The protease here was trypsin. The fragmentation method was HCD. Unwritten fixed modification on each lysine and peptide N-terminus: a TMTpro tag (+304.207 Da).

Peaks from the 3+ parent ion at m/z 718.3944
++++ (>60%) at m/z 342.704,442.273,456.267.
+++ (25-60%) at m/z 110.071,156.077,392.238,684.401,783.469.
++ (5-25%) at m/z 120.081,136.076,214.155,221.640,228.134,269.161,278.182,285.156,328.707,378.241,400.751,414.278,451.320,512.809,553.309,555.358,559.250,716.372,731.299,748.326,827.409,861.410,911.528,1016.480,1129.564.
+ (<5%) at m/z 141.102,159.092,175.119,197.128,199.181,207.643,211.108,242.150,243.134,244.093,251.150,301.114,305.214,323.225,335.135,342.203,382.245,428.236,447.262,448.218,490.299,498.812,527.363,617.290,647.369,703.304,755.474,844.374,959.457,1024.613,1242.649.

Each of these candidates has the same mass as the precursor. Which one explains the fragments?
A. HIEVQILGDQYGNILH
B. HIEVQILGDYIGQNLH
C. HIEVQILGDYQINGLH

A
Matches among the b and y ions: 21 for A, 18 for B and 19 for C.

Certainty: 0.99
Peak annotations: 110.071 imm. H | 136.076 imm. Y | 156.077 y(1) | 214.155 QI-CO internal | 221.640 b(1)^2 | 228.134 VQ internal | 242.150 QI internal | 243.134 IE internal | 244.093 DQ internal | 251.150 y(2)-H2O | 269.161 y(2) | 278.182 b(2)^2 | 285.156 GNI internal | 301.114 GDQ internal | 305.214 cleaved tag | 335.135 YGN internal | 342.203 IEV internal | 342.704 b(3)^2 | 382.245 y(3) | 392.238 b(4)^2 | 414.278 a(1) | 442.273 b(1) | 447.262 b(5)-H2O^2 | 448.218 YGNI internal | 456.267 b(5)^2 | 512.809 b(6)^2 | 527.363 a(2) | 553.309 y(5) | 555.358 b(2) | 684.401 b(3) | 716.372 y(6) | 755.474 a(4) | 783.469 b(4) | 827.409 y(7)-NH3 | 911.528 b(5) | 959.457 y(8) | 1016.480 y(9) | 1024.613 b(6) | 1129.564 y(10) | 1242.649 y(11)